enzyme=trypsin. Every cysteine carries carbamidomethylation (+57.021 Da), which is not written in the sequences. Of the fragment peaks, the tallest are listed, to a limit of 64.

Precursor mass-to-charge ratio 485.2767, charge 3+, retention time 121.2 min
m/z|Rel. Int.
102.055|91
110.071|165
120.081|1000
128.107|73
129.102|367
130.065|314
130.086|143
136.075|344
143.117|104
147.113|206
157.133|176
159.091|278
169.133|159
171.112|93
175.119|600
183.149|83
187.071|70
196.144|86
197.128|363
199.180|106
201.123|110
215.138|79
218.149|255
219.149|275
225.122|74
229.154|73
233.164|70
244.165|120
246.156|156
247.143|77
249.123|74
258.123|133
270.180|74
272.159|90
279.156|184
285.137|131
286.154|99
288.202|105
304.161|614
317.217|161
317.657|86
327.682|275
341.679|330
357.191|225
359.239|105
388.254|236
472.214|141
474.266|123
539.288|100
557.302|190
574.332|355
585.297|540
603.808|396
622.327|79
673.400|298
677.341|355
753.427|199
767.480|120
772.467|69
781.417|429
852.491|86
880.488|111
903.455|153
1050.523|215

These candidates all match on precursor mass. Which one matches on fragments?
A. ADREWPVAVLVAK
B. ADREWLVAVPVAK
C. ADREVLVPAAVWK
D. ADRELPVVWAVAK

D - ADRELPVVWAVAK. A count of matched b and y ions gives 5 for A, 5 for B, 5 for C and 13 for D.

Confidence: confident, 99%
Marked peaks: 102.06 is immonium E | 129.10 is y1-H2O | 130.09 is y1-NH3 | 147.11 is y1 | 159.09 is immonium W | 187.07 is b2 | 201.12 is y2-NH3 | 218.15 is y2 | 279.16 is y5-NH3++ | 317.22 is y3 | 341.68 is b6++ | 357.19 is internal-VWA | 388.25 is y4 | 472.21 is b4 | 557.30 is y5-NH3 | 574.33 is y5 | 585.30 is b5 | 673.40 is y6 | 753.43 is a7 | 772.47 is y7 | 781.42 is b7 | 852.49 is y8-NH3 | 880.49 is b8